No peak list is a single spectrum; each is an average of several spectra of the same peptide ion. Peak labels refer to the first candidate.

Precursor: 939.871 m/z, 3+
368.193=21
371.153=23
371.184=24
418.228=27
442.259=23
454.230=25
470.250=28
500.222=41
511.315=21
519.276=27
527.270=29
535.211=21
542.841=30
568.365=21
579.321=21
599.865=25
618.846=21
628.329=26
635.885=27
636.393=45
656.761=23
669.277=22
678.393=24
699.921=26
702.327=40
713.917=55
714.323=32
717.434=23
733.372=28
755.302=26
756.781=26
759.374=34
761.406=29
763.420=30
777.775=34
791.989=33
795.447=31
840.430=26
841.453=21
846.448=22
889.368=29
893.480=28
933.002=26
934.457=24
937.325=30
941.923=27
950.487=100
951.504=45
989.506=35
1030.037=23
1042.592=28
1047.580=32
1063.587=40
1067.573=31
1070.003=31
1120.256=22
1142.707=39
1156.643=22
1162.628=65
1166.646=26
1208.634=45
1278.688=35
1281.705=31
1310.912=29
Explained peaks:
  893.48 y7+
  950.49 y8+
  1063.59 y9+
  1278.69 y12+
  470.25 b5+
  1142.71 b11+
  635.89 b12++
  713.92 b14++
  442.26 a5+
  951.50 y8+ iso1
Plausible peptides:
1. ADLGIPHLLVIQVGLASGLGQYTQVVR (confidence 90%)
PTMs: none | Chemical formula: C128H213N35O36 | Matched intensity: 21% | Residues whose order the peaks leave open: A1-I5, P6-I11, V13-G14, A16-G18, Q21-R27

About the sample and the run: This one is from Zea mays. Spectra were acquired by CID fragmentation.